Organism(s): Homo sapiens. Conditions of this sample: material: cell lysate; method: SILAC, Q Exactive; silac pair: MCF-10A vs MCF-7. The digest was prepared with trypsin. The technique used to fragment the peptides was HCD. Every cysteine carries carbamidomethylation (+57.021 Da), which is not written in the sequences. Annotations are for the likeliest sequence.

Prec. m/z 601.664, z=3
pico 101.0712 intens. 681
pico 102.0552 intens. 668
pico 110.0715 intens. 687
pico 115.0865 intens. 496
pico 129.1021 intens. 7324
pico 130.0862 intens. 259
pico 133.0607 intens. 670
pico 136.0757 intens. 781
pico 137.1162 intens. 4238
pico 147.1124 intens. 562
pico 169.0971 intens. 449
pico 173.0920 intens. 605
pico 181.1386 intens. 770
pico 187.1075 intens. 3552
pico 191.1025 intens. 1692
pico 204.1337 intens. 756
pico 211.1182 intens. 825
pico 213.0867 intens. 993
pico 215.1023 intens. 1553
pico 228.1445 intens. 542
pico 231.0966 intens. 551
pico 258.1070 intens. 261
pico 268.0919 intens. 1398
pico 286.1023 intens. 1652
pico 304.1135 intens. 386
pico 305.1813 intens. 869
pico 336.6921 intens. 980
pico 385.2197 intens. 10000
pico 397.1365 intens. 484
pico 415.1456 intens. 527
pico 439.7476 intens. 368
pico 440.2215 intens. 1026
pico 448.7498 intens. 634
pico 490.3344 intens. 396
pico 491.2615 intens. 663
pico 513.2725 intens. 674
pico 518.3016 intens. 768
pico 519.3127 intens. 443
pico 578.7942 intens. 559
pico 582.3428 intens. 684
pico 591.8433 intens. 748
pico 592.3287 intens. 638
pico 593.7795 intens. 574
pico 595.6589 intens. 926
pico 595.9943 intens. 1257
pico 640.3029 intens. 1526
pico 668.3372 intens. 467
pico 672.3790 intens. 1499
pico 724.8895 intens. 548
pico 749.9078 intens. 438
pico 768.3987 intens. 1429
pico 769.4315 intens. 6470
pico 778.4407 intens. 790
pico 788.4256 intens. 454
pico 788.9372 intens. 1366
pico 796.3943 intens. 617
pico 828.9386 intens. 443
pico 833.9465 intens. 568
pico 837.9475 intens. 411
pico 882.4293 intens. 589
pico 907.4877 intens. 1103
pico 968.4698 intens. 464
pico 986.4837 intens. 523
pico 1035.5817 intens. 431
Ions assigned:
147.1124 y1
204.1337 y2
305.1813 y3
519.3127 y5
778.4407 y7
907.4877 y8
1035.5817 y9
518.3016 y9²⁺
582.3428 y10²⁺
788.4256 y14²⁺
228.1445 b2
440.2215 b4
640.3029 b6
768.3987 b7
448.7498 b8²⁺
513.2725 b9²⁺
578.7942 b10²⁺
749.9078 b13²⁺
828.9386 b15²⁺
129.1021 y1-H2O
130.0862 y1-NH3
187.1075 y2-NH3
211.1182 b2-NH3
439.7476 b8-H2O²⁺
595.6589 precursor-H2O³⁺
595.9943 precursor-NH3³⁺
102.0552 imm. E
Proposed sequence: ARPDAEKKEMKTITGK (99%)
Mods: none
Elemental formula: C76H135N23O25S
Calculated monoisotopic mass: 1801.9720 Da
Cleavages seen: 11 of 15
Protein match: Actin-related protein 2/3 complex subunit 2 (ARPC2, O15144)
Location: 280-295
Observed mass: 1801.970 Da